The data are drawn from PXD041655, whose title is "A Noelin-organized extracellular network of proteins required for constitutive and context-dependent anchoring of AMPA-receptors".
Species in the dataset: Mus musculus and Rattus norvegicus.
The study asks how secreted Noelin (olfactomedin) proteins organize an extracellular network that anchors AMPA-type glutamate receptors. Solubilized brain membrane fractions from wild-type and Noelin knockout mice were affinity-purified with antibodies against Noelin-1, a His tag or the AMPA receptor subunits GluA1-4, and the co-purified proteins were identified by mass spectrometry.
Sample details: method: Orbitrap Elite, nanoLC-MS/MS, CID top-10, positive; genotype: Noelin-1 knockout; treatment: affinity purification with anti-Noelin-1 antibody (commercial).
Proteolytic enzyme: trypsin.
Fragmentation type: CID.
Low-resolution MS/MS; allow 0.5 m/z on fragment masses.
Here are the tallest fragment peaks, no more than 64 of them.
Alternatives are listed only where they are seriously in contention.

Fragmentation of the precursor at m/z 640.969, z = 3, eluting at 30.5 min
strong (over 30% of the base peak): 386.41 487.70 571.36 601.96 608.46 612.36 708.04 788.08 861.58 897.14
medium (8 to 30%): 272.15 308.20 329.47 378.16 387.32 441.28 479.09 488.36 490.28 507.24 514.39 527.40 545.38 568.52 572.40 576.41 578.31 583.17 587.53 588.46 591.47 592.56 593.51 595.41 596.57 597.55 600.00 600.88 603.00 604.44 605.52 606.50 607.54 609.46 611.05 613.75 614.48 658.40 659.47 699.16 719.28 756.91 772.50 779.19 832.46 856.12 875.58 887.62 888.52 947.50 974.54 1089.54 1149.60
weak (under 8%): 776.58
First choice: KAFC(+57.02)PDLDSDNSGKNPR (99%)
Modified residues: carbamidomethylation on C4; Elemental formula: C79H125N25O29S; Calculated mass: 1919.8796 Da; Matched intensity: 56%; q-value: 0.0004; Species: Mus musculus; Observed mass: 1919.885 Da
What each peak is: y13^2+ at 708.04, y16^2+ at 897.14, y15^2+ at 861.58, y11^2+ at 601.96, y14^2+ at 788.08, y3 at 386.41, y5 at 571.36, y9^2+ at 487.70, b8 at 947.50, y6 at 658.40, b6 at 719.28, y7 at 772.50, b4-NH3 at 490.28, y9 at 974.54, y2 at 272.15, b5 at 604.44, b4 at 507.24, y10^2+ at 545.38, b10 at 1149.60, y5 iso1 at 572.40, y10 at 1089.54, b7 at 832.46, y4 at 514.39, y3 iso1 at 387.32